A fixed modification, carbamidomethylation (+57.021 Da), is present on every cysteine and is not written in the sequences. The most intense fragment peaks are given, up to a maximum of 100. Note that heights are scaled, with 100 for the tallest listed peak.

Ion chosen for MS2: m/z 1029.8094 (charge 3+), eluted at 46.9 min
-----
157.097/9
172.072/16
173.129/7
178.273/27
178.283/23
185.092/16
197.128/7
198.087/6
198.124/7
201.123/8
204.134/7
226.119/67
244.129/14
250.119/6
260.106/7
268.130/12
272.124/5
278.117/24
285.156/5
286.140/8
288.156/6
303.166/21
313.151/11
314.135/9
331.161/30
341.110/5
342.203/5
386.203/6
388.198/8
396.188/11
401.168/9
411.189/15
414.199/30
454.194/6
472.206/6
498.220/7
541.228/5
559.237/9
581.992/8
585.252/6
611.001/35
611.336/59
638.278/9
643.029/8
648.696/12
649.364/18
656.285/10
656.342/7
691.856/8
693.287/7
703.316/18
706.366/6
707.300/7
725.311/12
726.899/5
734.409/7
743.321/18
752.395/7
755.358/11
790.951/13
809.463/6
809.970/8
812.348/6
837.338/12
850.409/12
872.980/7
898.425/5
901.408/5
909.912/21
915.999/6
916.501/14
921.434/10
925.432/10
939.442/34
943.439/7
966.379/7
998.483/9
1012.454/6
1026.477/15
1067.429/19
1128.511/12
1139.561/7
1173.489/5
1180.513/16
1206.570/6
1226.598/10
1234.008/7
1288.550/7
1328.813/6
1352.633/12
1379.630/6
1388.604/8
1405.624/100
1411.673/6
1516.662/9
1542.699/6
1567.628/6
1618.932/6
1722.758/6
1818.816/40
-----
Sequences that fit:
#1 [Carbamyl]-SLSPSPESSASPVPSTQPQLTEGSHFMCV: toss-up, 40%
#2 anything else: toss-up, 60%
Precursor neutral mass: 3086.406 Da
Matched peaks: 226.12 (b2-H2O); 244.13 (b2); 260.11 (y2-H2O); 268.13 (internal-PST-H2O); 272.12 (internal-SPS); 278.12 (y2); 286.14 (internal-PST); 303.17 (a3); 313.15 (b3-H2O); 314.14 (internal-SPE); 331.16 (b3); 401.17 (internal-SPES); 411.19 (internal-PSPE); 414.20 (internal-PSTQ); 472.21 (internal-PESSA); 498.22 (internal-PSPES); 559.24 (internal-PESSAS); 585.25 (internal-PSPESS); 693.29 (y5); 703.32 (y12++); 837.34 (y7); 909.91 (y16++); 966.38 (y8); 1067.43 (y9); 1180.51 (y10); 1388.60 (y12-NH3); 1405.62 (y12); 1516.66 (y13-NH3); 1818.82 (y16)

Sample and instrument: The study's record names Homo sapiens and Mus musculus. The study asks how the dioxygenase JMJD5 acts on its targets and identifies arginine hydroxylation of ISY1, which then inhibits PRMT6. These runs analyse ISY1 in the presence of wild-type or catalytically dead JMJD5, in triplicate, presumably to detect the JMJD5-dependent hydroxylation. Recorded for this sample: genotype: JMJD5 wild type. Protein cleavage by trypsin. Fragmentation: HCD; instrument: Orbitrap Fusion Lumos.